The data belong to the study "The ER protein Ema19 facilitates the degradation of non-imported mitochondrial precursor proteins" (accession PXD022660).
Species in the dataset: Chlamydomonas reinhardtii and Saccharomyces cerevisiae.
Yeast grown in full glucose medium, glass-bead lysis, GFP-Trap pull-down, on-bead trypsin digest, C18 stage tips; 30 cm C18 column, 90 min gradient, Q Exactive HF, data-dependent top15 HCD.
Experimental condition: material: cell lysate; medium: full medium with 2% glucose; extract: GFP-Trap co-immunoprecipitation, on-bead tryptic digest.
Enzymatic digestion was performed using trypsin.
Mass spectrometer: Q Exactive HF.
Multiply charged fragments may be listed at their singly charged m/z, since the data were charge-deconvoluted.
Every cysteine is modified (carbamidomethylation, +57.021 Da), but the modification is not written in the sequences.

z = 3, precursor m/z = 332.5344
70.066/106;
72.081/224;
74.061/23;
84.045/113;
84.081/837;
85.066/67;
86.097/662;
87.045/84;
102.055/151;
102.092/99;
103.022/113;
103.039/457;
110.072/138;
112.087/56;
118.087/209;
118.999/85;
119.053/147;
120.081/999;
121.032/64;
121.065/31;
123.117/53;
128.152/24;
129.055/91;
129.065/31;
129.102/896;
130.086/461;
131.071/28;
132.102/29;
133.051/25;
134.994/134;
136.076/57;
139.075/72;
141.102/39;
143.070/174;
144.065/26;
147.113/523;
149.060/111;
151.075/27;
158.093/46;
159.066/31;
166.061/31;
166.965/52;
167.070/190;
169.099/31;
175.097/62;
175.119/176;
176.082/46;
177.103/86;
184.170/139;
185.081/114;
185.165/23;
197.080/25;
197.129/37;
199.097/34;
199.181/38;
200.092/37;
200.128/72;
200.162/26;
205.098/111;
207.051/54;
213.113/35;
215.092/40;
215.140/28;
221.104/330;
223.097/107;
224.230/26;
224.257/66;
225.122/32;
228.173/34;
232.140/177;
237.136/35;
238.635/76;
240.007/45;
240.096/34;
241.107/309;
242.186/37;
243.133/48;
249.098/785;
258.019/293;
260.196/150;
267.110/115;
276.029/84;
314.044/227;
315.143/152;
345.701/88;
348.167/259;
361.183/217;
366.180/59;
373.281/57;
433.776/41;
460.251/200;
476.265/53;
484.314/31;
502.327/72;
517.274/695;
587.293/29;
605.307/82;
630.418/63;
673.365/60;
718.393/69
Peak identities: y1 147.113, y1^2+ 74.061, y2 260.196, y3 373.281, y4 502.327, y5 630.418, y7^2+ 433.776, b2 267.110, b3 366.180, y1-H2O 129.102, y1-NH3 130.086, y2-H2O 242.186, y4-H2O 484.314, b2-H2O 249.098, b3-H2O 348.167, b4-H2O 476.265, b4-H2O^2+ 238.635, b5-H2O 605.307, b6-H2O 718.393, a1 102.055, V immonium 72.081, E-H2O immonium 84.045, K-NH3 immonium 84.081, L/I immonium 86.097, H immonium 110.072
Assignment: EHVKELLK
Reliability: 0.99
Calculated mass: 994.5811 Da
Matched intensity: 42%
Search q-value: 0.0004
Protein match: Large ribosomal subunit protein uL1A (RPL1A, P0CX43)
Position in protein: 11-18
Protein's organism: Saccharomyces cerevisiae
Residues the ladder does not order: none